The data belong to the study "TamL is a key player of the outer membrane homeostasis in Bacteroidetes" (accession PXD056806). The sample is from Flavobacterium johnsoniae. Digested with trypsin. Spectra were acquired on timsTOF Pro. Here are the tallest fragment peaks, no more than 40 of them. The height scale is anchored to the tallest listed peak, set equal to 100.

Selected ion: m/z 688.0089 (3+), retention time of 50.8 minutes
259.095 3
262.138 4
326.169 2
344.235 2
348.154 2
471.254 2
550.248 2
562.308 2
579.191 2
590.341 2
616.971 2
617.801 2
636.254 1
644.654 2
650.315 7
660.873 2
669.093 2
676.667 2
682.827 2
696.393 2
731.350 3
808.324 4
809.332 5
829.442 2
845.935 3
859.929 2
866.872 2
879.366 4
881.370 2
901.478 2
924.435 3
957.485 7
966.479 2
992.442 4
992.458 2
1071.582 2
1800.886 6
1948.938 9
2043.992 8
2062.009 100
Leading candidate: LTEEKIDQIIADC[Carbamidomethyl]RDDK (prob. 99%)
Elemental formula: C85H144N24O33S | Calculated mass: 2061.0048 Da | Protein match: NADH dehydrogenase subunit E (nuoE, A5FKI6) | Location: 154-170 | Protein's organism: Flavobacterium johnsoniae | Observed mass: 2061.005 Da | Residues whose order the peaks leave open: E4-K5, I6-D7, D12-D15, D16-K17
Fragment matches: 2062.009 prec; 1948.938 y16; 650.315 y16 3+; 957.485 b8; 1800.886 b15; 879.366 y7; 262.138 y2; 992.442 y8; 808.324 y6; 924.435 y15 2+; 731.350 y12 2+; 859.929 y14 2+; 696.393 b6-H2O; 326.169 b3-H2O; 829.442 b7